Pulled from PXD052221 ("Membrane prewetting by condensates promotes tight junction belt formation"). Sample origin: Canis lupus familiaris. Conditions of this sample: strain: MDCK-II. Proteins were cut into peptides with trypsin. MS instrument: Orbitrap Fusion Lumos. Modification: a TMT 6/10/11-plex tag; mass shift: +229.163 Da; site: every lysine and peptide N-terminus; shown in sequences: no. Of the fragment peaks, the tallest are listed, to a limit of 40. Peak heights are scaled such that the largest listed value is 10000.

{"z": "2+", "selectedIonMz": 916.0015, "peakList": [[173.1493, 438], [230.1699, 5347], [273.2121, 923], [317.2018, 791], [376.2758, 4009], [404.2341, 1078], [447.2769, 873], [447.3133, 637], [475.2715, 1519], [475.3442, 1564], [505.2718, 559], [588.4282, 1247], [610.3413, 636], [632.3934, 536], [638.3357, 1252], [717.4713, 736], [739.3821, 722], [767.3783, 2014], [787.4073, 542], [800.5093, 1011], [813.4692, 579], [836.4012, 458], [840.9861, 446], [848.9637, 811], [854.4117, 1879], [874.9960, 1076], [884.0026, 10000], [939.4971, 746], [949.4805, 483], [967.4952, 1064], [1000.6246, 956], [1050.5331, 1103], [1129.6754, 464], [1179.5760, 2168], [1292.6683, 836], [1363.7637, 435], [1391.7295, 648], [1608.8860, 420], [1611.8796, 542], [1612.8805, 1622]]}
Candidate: SSAYESLM[Oxidation]EIVK, probability 99%
Modifications: oxidation on M8
Elemental formula: C75[13C]8H137N15[15N]2O26S
Theoretical neutral mass: 1829.9850 Da
Precursor mass error: +1.9 ppm
Backbone bonds with an ion: 11 of 11
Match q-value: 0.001
Source protein: Importin subunit beta-1 (KPNB1, A0A8C0Q8I4)
Residues: 526-537
Neutral mass: 1829.988 Da
Stretches of unproven order: none
Fragment matches:
884.00 prec-CH4SO++
230.17 whole tag
376.28 y1
1179.58 b9-CH4SO
767.38 b5
854.41 b6
475.34 y2
475.27 b3
638.34 b4
588.43 y3
1050.53 b8-CH4SO
404.23 b2
967.50 b7
800.51 y5-CH4SO
1000.62 y7-CH4SO
447.28 a3
317.20 b1
939.50 a7
717.47 y4
739.38 a5
1391.73 b11-CH4SO
610.34 a4
949.48 b7-H2O
836.40 b6-H2O
1363.76 y10-CH4SO